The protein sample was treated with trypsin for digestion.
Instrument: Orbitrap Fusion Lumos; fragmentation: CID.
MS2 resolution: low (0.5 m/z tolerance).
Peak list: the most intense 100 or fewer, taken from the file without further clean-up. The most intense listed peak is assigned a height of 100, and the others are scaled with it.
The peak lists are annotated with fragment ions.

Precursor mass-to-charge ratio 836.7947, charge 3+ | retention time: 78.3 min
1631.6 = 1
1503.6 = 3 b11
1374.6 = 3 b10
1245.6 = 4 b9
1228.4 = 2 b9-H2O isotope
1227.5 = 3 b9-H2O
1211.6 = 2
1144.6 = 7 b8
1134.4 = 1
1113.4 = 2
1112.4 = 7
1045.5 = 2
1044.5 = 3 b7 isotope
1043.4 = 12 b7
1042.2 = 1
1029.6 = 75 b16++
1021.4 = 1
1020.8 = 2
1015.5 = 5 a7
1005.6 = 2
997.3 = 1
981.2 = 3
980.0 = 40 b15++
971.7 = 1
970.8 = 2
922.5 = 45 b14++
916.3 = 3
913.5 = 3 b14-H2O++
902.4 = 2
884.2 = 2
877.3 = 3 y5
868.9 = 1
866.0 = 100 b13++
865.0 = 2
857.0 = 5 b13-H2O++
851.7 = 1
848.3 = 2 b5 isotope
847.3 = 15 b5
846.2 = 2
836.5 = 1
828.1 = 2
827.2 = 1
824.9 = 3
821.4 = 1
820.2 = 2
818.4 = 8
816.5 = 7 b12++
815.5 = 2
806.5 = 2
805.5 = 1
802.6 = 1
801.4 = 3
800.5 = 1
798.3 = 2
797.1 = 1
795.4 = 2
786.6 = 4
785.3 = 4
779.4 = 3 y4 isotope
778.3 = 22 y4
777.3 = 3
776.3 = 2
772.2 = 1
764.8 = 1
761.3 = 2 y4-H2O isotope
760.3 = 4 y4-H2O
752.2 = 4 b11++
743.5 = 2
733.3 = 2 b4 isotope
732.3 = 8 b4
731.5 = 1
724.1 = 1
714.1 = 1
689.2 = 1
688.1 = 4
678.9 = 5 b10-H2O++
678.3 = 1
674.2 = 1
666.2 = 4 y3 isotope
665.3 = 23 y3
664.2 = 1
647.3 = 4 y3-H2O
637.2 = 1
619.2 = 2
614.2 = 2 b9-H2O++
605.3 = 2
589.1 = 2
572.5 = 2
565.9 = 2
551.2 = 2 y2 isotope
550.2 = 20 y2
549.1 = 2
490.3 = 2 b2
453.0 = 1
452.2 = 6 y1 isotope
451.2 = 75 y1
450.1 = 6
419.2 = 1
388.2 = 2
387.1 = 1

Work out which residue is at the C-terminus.
Lysine (K).

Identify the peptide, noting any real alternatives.
[TMTpro]-NAELDPVTTEEQVLDVK[TMTpro], very high, 99%

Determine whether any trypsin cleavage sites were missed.
There are none.